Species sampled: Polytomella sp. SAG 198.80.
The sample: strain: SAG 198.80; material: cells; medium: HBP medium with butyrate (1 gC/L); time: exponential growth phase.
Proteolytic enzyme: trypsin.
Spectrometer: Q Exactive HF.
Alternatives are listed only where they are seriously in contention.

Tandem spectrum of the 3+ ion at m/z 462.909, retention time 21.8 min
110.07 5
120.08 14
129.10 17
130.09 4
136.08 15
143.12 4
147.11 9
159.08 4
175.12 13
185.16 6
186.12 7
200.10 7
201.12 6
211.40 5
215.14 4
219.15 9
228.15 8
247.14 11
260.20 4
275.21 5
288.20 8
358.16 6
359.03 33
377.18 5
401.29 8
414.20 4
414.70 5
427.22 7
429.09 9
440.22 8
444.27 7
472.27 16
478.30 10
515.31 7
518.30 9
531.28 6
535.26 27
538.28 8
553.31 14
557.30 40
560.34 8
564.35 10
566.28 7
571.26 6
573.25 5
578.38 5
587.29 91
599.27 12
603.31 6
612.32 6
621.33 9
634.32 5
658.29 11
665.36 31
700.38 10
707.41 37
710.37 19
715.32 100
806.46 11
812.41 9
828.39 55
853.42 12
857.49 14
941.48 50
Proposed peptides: {"AQFVLLGSGHSDR": "almost certain, 99%"}
Elemental formula: C60H95N19O19 | Theoretical neutral mass: 1385.7052 Da | Cleavages seen: 8 of 12 | Protein match: starch synthase (PPAR00522_LOCUS7271, A0A7S0UW66) | Protein positions: 656-668 | Precursor neutral mass: 1385.705 Da
What each peak is: y7 at 715.32 | y8 at 828.39 | y9 at 941.48 | immonium F at 120.08 | y1 at 175.12 | y6 at 658.29 | b2 at 200.10 | y5 at 571.26 | y7^2+ at 358.16 | immonium H at 110.07 | y8^2+ at 414.70 | y3 at 377.18